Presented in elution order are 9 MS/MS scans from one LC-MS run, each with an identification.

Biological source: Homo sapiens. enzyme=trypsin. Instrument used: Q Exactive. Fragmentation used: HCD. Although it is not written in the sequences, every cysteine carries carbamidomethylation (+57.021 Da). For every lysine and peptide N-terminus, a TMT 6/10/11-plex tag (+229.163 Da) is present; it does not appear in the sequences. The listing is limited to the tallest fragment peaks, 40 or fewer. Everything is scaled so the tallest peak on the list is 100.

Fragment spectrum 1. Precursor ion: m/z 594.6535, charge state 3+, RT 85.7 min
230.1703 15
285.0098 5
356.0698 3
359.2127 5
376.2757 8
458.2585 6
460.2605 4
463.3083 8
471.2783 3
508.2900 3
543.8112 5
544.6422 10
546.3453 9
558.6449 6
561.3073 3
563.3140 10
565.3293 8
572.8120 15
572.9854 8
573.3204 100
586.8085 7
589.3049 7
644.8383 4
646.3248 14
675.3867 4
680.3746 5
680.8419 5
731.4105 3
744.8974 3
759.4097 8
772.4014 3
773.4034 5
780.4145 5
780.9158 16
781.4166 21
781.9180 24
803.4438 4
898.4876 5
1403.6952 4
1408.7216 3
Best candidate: ETEGLRQEM[Oxidation]SK (99%)
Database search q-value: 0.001; Measured neutral mass: 1780.939 Da; Stretches of unproven order: Q7-E8
Fragment matches:
  230.17 cleaved tag
  359.21 b1
  376.28 y1
  458.26 b6^2+
  460.26 b2
  463.31 y2
  546.35 y3-CH4SO
  561.31 a3
  573.32 prec-CH4SO^3+
  586.81 b8^2+
  589.30 b3
  646.32 b4
  675.39 y4-CH4SO
  731.41 a5
  759.41 b5
  803.44 y5-CH4SO
  898.49 b6-NH3

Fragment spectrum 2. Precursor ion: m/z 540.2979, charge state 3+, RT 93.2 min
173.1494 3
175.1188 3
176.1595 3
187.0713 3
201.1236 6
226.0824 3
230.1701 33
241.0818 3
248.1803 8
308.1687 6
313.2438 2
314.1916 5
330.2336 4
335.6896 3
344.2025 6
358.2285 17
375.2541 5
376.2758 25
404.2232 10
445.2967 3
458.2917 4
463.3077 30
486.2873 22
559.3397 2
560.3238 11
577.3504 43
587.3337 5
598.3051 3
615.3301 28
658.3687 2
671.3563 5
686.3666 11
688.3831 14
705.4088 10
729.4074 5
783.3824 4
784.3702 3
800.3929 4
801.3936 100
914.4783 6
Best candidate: QQEADIQNSK (99%)
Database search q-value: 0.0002; Measured neutral mass: 1617.872 Da; Stretches of unproven order: none
Fragment matches:
  187.07 internal AD
  230.17 cleaved tag
  330.23 a1
  344.20 y4-H2O^2+
  358.23 b1
  376.28 y1
  445.30 y2-H2O
  458.29 a2
  463.31 y2
  486.29 b2
  559.34 y3-H2O
  560.32 y3-NH3
  577.35 y3
  587.33 a3
  598.31 b3-NH3
  615.33 b3
  658.37 a4
  686.37 b4
  688.38 y4-NH3
  705.41 y4
  783.38 b5-H2O
  784.37 b5-NH3
  801.39 b5
  914.48 b6

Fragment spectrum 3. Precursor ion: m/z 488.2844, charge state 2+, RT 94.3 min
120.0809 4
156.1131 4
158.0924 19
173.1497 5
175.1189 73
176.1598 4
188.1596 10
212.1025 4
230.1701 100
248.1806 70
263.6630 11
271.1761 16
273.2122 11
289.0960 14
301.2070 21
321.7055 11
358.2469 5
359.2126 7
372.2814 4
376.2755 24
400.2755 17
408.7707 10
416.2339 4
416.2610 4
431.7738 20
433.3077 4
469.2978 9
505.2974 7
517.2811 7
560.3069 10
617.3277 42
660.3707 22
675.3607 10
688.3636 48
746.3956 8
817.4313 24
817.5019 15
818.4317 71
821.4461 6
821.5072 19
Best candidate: AVCGALR (99%)
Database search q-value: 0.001; Measured neutral mass: 974.554 Da; Stretches of unproven order: none
Fragment matches:
  158.09 y1-NH3
  175.12 y1
  230.17 cleaved tag
  271.18 y2-NH3
  273.21 a1
  289.10 internal CGA
  301.21 b1
  372.28 a2
  400.28 b2
  416.26 y4
  560.31 b3
  617.33 b4
  660.37 a5
  675.36 y6
  688.36 b5

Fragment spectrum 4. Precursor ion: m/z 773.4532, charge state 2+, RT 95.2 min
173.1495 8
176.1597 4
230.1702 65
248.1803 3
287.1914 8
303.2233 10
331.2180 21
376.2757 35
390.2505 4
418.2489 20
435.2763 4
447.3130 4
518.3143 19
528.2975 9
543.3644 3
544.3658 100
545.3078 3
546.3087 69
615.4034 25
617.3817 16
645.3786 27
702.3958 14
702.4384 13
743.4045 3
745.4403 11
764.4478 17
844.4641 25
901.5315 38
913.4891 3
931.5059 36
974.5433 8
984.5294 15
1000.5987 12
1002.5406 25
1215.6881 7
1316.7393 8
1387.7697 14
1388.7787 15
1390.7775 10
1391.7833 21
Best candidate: TSQVGAASAPAK (99%)
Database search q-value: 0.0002; Measured neutral mass: 1544.892 Da; Stretches of unproven order: none
Fragment matches:
  230.17 cleaved tag
  303.22 a1
  331.22 b1
  376.28 y1
  390.25 a2
  418.25 b2
  447.31 y2
  518.31 a3
  528.30 b3-H2O
  544.37 y3
  546.31 b3
  615.40 y4
  617.38 a4
  645.38 b4
  702.40 b5
  702.44 y5
  764.45 prec-H2O^2+
  901.53 y8
  913.49 b8-H2O
  931.51 b8
  974.54 a9
  984.53 b9-H2O
  1000.60 y9
  1002.54 b9
  1215.69 y11

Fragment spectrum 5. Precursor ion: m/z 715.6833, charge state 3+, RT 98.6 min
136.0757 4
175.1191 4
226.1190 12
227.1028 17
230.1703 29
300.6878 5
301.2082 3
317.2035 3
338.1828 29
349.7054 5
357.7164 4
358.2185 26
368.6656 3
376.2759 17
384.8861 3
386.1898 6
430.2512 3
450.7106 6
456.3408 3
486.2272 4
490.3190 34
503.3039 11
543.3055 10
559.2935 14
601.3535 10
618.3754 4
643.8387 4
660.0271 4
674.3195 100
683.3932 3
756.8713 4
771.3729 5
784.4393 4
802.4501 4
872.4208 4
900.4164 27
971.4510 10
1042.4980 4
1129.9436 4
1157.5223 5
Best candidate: AEEDPEAADSGEPQNK (99%)
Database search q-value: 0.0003; Measured neutral mass: 2144.028 Da; Stretches of unproven order: S10-E12
Fragment matches:
  226.12 internal PQ
  227.10 internal PE
  230.17 cleaved tag
  301.21 b1
  349.71 y4-NH3^2+
  358.22 y4^2+
  376.28 y1
  430.25 b2
  490.32 y2
  559.29 b3
  601.35 y3-NH3
  618.38 y3
  674.32 b4
  771.37 b5
  872.42 a6
  900.42 b6
  971.45 b7
  1042.50 b8
  1157.52 b9

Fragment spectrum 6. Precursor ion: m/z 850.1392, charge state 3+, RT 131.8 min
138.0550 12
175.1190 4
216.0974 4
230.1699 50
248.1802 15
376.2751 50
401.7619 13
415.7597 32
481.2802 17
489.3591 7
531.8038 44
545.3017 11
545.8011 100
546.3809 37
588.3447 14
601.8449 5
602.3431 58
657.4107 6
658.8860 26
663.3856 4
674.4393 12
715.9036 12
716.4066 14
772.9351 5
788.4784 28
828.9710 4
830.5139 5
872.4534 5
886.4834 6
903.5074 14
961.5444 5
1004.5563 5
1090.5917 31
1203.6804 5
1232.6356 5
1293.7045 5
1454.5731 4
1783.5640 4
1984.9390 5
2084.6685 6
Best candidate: KGGEMEILNNTDNQGIK (99%)
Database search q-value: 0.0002; Measured neutral mass: 2547.396 Da; Stretches of unproven order: K1-E4
Fragment matches:
  216.10 internal NT
  230.17 cleaved tag
  376.28 y1
  415.76 b4^2+
  481.28 b5^2+
  489.36 y2
  545.80 b6^2+
  546.38 y3
  602.34 b7^2+
  657.41 y4-NH3
  658.89 b8^2+
  674.44 y4
  715.90 b9^2+
  716.41 b9^2+ isotope
  772.94 b10^2+
  788.48 y5
  830.51 b4
  872.45 b12-NH3^2+
  886.48 y6-NH3
  903.51 y6
  961.54 b5
  1004.56 y7
  1090.59 b6
  1203.68 b7
  1232.64 y9

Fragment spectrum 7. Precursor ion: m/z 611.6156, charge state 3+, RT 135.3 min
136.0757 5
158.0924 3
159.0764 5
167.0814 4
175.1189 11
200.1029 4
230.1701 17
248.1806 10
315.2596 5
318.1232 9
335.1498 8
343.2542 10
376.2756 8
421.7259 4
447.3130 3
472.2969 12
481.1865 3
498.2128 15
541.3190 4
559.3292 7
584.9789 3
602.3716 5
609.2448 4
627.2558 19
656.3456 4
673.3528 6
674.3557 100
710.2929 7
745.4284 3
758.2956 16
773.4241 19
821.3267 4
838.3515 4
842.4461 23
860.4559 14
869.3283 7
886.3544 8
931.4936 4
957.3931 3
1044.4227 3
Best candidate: LESDVSAQM[Oxidation]EYCR (99%)
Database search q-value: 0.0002; Measured neutral mass: 1831.825 Da; Stretches of unproven order: Q8-M9
Fragment matches:
  136.08 Imm-Y
  158.09 y1-NH3
  159.08 internal SA
  175.12 y1
  200.10 internal AQ
  230.17 cleaved tag
  315.26 a1
  318.12 y2-NH3
  335.15 y2
  343.25 b1
  472.30 b2
  481.19 y3-NH3
  498.21 y3
  541.32 b3-H2O
  559.33 b3
  609.24 y4-H2O
  627.26 y4
  656.35 b4-H2O
  674.36 b4
  710.29 y5-CH4SO
  745.43 a5
  773.42 b5
  838.35 y6-CH4SO
  842.45 b6-H2O
  860.46 b6
  931.49 b7

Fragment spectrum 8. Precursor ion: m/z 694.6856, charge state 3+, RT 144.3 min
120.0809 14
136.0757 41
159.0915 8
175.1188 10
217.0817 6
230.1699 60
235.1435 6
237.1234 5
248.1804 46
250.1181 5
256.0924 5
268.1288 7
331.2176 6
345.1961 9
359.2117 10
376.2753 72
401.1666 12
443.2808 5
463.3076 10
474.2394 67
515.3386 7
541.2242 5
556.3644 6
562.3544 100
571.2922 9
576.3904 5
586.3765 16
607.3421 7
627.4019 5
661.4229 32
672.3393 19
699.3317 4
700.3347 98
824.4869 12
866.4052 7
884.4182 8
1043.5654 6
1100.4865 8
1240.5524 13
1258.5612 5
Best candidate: EDPEPSTDGTYVWK (99%)
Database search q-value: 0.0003; Measured neutral mass: 2081.035 Da; Stretches of unproven order: P5-S6, T7-D8, G9-T10
Fragment matches:
  136.08 Imm-Y
  159.09 Imm-W
  217.08 internal TD
  230.17 cleaved tag
  331.22 y3^2+
  359.21 b1
  376.28 y1
  401.17 internal PSTD
  474.24 b2
  562.35 y2
  571.29 b3
  661.42 y3
  672.34 a4
  700.33 b4
  824.49 y4
  866.41 b6-H2O
  884.42 b6
  1100.49 b8
  1240.55 b10-H2O
  1258.56 b10

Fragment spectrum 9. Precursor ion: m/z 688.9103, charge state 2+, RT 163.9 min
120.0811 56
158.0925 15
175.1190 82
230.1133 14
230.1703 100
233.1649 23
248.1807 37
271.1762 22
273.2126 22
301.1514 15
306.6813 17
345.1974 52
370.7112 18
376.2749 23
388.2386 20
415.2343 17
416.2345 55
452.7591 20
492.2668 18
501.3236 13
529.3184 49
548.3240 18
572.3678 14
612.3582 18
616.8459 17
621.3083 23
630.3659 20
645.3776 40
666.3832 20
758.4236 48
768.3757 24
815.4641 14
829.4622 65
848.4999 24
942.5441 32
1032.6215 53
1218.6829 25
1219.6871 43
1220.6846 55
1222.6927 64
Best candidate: DAITQALFLR (99%)
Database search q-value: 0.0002; Measured neutral mass: 1375.806 Da; Stretches of unproven order: F8-L9
Fragment matches:
  120.08 Imm-F
  158.09 y1-NH3
  175.12 y1
  230.11 internal TQ
  230.17 cleaved tag
  271.18 y2-NH3
  301.15 internal TQA
  345.20 b1
  388.24 a2
  416.23 b2
  501.32 a3
  529.32 b3
  612.36 b4-H2O
  630.37 b4
  758.42 b5
  829.46 b6
  848.50 y7
  942.54 b7
  1032.62 y9